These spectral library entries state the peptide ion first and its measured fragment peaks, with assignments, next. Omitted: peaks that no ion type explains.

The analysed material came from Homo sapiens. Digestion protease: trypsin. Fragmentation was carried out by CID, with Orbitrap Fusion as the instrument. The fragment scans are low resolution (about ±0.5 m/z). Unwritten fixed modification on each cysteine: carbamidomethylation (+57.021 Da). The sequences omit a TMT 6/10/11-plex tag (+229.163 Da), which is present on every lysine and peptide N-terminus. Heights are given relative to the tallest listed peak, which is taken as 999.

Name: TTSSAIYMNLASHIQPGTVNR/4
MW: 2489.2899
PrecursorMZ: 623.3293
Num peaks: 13
322.21 144 y6^2
546.34 65 y5
643.52 954 y6
656.38 109 b10^2
692.10 181 b11^2
703.95 144 y13^2
735.51 97 b12^2
771.66 96 y7
790.55 82 b6
804.11 999 b13^2
851.08 173 y15^2
924.60 595 b15^2
1001.64 55 b17^2
Confidence: 99%

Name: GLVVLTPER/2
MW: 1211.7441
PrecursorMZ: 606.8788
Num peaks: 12
287.20 107 b1
372.19 160 a2
400.21 232 b2
471.35 70 a3
499.35 468 b3
502.26 156 y4
598.11 999 precursor-18^2
711.51 604 b5
714.43 315 y6
794.61 75 b6-18
812.54 747 b6
1038.64 488 b8
Confidence: 99%

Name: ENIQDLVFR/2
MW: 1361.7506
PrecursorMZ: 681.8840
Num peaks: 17
305.13 56 y2-17
359.31 66 b1
404.28 28 y3-17
421.23 29 y3
473.30 50 b2
534.30 881 y4
535.39 94 y4 iso1
586.29 58 b3
631.33 30 y5-18
649.25 47 y5
673.01 199 precursor-18^2
829.54 999 b5
942.53 137 b6
987.50 44 y8-17
1004.62 124 y8
1041.59 177 b7
1188.84 135 b8
Confidence: 99%